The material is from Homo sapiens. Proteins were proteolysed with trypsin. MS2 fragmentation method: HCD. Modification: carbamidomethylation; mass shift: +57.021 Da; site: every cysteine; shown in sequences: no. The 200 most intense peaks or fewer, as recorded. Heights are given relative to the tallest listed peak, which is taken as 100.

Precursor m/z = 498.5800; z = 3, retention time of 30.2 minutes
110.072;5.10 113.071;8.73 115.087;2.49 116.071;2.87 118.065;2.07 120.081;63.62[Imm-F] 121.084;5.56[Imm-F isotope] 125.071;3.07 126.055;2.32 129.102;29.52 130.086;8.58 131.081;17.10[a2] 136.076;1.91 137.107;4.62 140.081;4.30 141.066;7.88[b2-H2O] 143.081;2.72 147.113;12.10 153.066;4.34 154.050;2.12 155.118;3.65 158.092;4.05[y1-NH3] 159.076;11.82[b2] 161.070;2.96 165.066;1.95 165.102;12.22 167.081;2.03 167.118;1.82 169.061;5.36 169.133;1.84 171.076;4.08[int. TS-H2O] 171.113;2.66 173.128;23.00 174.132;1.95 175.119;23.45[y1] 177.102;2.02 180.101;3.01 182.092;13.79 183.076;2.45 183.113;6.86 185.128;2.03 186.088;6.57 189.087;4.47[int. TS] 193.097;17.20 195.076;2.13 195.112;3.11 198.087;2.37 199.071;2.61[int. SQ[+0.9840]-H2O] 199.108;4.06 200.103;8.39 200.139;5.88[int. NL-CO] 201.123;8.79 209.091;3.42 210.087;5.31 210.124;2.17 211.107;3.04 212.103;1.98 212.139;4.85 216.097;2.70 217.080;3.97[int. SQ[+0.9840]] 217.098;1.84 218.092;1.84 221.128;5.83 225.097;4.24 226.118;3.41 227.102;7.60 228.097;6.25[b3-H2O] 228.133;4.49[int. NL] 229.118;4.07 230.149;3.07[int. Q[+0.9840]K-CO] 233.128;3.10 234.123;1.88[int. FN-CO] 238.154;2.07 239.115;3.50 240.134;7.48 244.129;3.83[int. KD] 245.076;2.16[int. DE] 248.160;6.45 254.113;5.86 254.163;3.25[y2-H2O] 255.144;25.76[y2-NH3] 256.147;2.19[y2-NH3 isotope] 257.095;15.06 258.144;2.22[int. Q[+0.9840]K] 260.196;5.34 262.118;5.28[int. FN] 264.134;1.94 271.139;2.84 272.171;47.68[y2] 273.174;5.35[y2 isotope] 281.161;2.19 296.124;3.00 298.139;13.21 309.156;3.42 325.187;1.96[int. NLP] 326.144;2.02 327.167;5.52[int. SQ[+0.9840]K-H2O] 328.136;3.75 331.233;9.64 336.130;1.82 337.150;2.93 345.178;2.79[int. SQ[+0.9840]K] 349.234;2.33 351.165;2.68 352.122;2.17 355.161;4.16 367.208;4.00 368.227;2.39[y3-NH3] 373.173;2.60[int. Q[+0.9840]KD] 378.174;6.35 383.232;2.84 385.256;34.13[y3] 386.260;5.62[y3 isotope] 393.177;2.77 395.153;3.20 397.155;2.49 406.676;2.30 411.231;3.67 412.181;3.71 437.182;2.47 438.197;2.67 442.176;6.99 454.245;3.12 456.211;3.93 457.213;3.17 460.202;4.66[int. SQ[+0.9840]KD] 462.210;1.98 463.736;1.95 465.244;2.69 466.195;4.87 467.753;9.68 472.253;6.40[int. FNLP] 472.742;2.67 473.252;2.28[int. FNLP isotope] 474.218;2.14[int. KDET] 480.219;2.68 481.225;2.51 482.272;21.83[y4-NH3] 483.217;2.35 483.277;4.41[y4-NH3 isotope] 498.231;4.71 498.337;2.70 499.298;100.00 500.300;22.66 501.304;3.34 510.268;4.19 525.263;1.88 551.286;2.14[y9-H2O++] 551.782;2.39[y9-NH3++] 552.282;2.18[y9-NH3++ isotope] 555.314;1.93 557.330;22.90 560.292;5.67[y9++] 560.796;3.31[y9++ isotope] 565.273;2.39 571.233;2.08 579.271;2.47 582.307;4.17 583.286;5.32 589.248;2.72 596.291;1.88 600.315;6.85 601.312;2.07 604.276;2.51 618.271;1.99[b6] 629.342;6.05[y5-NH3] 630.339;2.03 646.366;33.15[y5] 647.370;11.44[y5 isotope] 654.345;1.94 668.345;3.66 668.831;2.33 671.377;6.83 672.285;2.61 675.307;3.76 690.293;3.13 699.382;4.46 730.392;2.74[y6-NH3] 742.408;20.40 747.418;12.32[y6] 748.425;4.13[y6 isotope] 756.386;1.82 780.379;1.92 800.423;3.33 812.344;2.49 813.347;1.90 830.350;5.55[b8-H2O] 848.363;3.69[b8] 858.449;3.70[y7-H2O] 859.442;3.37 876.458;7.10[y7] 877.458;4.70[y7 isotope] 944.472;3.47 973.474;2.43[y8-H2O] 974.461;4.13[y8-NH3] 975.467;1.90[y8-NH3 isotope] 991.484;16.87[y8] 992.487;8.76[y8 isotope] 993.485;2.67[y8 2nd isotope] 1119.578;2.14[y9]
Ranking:
1) GTSQ[+0.9840]KDETFNLPR 0.98
Chemical formula: C63H100N18O24; Monoisotopic mass: 1492.7158 Da; Share of listed intensity explained: 41%; Protein match: Guanylate-binding protein 1 (GBP1, P32455); Residues: 211-223